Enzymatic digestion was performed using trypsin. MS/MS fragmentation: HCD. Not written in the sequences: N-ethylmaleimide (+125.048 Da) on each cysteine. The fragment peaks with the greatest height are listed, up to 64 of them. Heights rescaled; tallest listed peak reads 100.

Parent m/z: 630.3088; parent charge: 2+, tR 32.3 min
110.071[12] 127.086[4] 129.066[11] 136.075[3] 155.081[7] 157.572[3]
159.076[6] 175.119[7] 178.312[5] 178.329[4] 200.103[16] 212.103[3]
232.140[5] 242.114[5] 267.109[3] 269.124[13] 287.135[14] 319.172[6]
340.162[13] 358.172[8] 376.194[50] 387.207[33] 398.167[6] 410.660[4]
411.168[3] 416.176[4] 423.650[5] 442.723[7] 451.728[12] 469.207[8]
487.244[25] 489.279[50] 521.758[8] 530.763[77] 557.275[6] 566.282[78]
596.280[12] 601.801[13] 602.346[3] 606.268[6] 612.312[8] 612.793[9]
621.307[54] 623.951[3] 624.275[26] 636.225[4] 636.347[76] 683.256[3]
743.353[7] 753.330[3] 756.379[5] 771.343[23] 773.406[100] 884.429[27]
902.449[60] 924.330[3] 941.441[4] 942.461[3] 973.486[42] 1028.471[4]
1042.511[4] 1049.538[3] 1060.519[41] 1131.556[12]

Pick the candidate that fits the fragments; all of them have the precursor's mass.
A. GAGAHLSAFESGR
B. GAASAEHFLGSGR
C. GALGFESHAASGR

B
For the b and y ions, the match counts are 9 for A, 25 for B and 9 for C.

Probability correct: 0.99
Annotation:
mz,ion
773.406,y7
566.282,y11(2+)
530.763,y10(2+)
636.347,y6
902.449,y8
621.307,parent-H2O(2+)
376.194,y4
489.279,y5
973.486,y9
1060.519,y10
387.207,y7(2+)
884.429,b9
624.275,b7
487.244,y9(2+)
771.343,b8
200.103,b3
287.135,b4
601.801,y12(2+)
269.124,b4-H2O
340.162,b5-H2O
110.071,imm(H)
1131.556,y11
451.728,y8(2+)
596.280,a7
129.066,b2
521.758,y10-H2O(2+)
469.207,b6-H2O
358.172,b5
175.119,y1
743.353,a8
319.172,y3
557.275,y11-H2O(2+)
606.268,b7-H2O
159.076,internal-AS
756.379,y7-NH3
232.140,y2
1042.511,y10-H2O
941.441,b10
267.109,internal-EH
753.330,b8-H2O